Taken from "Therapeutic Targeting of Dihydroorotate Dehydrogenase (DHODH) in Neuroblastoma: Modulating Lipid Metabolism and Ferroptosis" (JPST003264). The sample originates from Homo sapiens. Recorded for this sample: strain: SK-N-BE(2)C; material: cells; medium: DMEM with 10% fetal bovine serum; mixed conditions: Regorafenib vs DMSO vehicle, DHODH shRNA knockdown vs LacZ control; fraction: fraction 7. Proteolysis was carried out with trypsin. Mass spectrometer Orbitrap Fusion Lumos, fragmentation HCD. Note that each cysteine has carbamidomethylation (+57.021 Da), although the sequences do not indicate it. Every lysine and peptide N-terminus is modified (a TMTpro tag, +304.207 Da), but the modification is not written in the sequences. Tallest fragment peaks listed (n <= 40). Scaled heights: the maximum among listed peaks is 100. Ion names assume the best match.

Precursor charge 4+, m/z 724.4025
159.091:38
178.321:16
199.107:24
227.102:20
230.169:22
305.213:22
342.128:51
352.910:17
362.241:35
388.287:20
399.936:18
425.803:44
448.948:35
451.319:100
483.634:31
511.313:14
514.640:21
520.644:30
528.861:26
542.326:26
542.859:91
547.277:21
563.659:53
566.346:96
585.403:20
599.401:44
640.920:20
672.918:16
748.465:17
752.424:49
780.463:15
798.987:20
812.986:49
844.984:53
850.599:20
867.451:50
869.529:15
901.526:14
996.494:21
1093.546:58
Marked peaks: 451.319 y1 | 566.346 y2 | 752.424 y3 | 867.451 y4 | 996.494 y5 | 1093.546 y6 | 547.277 y6++ | 850.599 b2 | 425.803 b2++ | 542.859 b4++ | 362.241 b4+++ | 599.401 b5++ | 399.936 b5+++ | 672.918 b6++ | 448.948 b6+++ | 780.463 b8++ | 520.644 b8+++ | 844.984 b9++ | 563.659 b9+++ | 901.526 b10++ | 199.107 int. PE-CO | 227.102 int. PE | 342.128 int. PED | 159.091 imm(W) | 305.213 cleaved tag
Match: IKPHLM(ox)SQELPEDWDK
Conf.: 0.99
Alternative assignments: n/a
Modified residues: oxidation on M6; Chemical formula: C112[13C]21H211N25[15N]6O37S; Calculated monoisotopic mass: 2893.5830 Da; Neutral mass: 2893.581 Da; Order taken from the database: I1-K2, P3-H4, S7-Q8